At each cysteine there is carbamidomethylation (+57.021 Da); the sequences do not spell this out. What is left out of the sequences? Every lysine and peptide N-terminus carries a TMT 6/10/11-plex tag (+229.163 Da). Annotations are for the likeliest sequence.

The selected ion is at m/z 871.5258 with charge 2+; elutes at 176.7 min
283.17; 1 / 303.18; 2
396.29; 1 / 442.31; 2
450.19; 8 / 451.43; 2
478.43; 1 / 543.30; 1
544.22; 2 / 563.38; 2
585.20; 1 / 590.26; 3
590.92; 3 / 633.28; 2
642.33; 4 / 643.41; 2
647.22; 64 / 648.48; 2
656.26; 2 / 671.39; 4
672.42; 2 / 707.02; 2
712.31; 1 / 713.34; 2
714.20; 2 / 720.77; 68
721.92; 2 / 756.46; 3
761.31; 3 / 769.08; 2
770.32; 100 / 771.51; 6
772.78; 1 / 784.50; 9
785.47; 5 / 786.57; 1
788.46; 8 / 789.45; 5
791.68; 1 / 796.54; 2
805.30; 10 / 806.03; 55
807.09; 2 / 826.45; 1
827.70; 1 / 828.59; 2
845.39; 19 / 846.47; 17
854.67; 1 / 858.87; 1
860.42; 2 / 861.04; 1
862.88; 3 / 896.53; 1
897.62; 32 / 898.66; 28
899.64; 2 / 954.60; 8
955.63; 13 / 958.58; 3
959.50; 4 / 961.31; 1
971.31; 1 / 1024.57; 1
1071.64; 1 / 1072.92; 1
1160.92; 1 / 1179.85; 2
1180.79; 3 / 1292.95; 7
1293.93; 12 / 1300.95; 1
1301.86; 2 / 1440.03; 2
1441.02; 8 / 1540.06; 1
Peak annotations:
ion	m/z
y3+	303.18
y4+	450.19
y5+	563.38
y7+	788.46
y8+	845.39
y9+	958.58
b4+	671.39
b5+	784.50
b6+	897.62
b7+	954.60
b10+	1292.95
a5+	756.46
b4+ isotope	672.42
b5+ isotope	785.47
y7+ isotope	789.45
Suggested sequence: LVTQLLGPQIFVAN
ID confidence: 99%
Bond coverage: 7 of 13
Specificity: one end was not made by the enzyme
Stretches of unproven order: L1-Q4, P8-Q9, V12-N14

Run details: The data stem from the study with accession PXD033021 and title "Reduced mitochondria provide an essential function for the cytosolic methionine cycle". Species: Paratrimastix pyriformis. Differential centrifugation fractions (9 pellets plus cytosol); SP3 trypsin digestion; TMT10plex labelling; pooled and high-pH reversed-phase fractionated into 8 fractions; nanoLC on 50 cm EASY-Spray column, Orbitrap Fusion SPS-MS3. The protein sample was treated with trypsin for digestion. For these measurements the instrument was Orbitrap Fusion and fragmentation was done by CID. Expect fragment mass errors of up to 0.5 m/z.